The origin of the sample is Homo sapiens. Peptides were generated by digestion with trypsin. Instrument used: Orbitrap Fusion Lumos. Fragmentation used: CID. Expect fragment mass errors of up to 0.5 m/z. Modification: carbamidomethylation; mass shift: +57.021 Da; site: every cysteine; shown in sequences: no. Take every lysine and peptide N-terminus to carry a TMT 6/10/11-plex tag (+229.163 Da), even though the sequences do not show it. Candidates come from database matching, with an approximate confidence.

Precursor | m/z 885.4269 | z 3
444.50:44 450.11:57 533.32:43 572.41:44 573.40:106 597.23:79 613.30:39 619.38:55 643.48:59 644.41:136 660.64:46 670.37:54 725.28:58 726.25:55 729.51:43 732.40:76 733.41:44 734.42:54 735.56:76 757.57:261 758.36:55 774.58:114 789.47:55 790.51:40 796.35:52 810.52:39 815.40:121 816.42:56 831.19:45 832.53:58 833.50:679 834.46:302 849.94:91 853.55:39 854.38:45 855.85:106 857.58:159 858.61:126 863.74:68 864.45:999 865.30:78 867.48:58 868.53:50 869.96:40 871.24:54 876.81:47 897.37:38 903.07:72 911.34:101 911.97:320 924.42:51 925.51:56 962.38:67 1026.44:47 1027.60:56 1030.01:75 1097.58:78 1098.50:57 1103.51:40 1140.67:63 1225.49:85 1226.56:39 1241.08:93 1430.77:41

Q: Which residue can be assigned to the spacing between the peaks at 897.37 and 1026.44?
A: The separation is 129.07, consistent with glutamate (E) at residue mass 129.04.

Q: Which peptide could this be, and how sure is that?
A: QFNLTPPICEQAEYHM(+15.99)FQR - 0.99

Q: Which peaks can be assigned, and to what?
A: 597.23 -> y4, 734.42 -> y5, 897.37 -> y6, 1026.44 -> y7, 1097.58 -> y8, 1225.49 -> y9, 613.30 -> y9++, 757.57 -> y11++, 911.34 -> y14++, 619.38 -> b3, 732.40 -> b4, 833.50 -> b5, 1027.60 -> b7, 1140.67 -> b8, 1241.08 -> b18++, 815.40 -> b5-H2O or b12++, 733.41 -> b4 isotope, 834.46 -> b5 isotope, 1098.50 -> y8 isotope, 1226.56 -> y9 isotope

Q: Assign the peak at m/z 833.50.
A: m/z: 833.50 | Ion: b5 | Description: the first 5 residues (QFNLT), charge 1+